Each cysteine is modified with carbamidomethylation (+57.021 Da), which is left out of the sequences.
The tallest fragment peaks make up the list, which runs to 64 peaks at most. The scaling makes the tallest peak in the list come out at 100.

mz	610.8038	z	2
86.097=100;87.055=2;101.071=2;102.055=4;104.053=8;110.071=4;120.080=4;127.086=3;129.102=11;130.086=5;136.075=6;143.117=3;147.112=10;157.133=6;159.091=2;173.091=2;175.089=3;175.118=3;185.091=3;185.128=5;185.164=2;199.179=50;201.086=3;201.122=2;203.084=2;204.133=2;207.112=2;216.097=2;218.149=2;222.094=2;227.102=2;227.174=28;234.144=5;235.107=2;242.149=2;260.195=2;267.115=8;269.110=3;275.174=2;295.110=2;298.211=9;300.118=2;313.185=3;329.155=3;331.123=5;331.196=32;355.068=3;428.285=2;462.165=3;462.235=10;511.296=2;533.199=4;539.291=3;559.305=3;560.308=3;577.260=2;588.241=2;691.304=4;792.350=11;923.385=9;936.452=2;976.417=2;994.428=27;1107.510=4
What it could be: {"ILAMTNDMPSK": "secure"}
Modifications: none; Elemental formula: C51H89N13O17S2; Error: -0.8 ppm; Explained intensity: 79%; Cleavages seen: 10 of 10; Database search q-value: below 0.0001; From protein: Uncharacterized LOC115591284 (LOC115591284, A0A671UTC1); Position in protein: 588-598; Organism: Sparus aurata; Neutral mass: 1219.593 Da
Interpreted peaks:
86.097: L/I immonium
87.055: N immonium
104.053: M immonium
129.102: y1-H2O
130.086: y1-NH3
147.112: y1
157.133: int. LA-CO
175.089: int. AM-CO
185.091: int. PS
185.128: int. LA
199.179: a2
203.084: int. AM
216.097: int. TN
227.174: b2
234.144: y2
298.211: b3
313.185: y3-H2O
331.123: int. TND
331.196: y3
462.165: int. MTND
462.235: y4
577.260: y5
691.304: y6
792.350: y7
923.385: y8
976.417: y9-H2O
994.428: y9
1107.510: y10

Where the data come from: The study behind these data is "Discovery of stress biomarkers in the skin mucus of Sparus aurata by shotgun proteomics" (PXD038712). The sample derives from Sparus aurata. The sample: material: skin mucus; treatment: hypoxia. The protease here was trypsin. Measured on Q Exactive.